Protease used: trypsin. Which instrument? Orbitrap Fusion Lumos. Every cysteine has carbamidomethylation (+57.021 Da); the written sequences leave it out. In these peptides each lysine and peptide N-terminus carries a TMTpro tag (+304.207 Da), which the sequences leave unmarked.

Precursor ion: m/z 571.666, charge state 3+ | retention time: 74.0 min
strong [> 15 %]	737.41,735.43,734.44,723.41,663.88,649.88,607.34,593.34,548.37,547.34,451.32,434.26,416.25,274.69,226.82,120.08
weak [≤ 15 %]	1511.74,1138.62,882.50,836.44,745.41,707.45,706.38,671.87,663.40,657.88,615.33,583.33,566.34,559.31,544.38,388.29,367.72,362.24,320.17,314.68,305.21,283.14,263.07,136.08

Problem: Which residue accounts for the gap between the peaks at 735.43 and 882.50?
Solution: The separation is 147.07, consistent with phenylalanine (F) at residue mass 147.07.

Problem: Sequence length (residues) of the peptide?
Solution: Length: 10 residues.

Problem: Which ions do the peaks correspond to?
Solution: 451.32 y1 +K, 566.34 y2 +D, 734.44 y4 +PA, 367.72 y4(2+), 416.25 y5(2+) +P, 362.24 b1 +G, 735.43 b4 +PLY, 882.50 b5 +F, 544.38 a3, 120.08 F immonium, 136.08 Y immonium, 305.21 whole tag

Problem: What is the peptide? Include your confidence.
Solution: GPLYFPPADK [0.99]

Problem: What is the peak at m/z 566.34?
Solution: The signal at m/z 566.34 corresponds to y2, namely the last 2 residues (DK), charge 1+.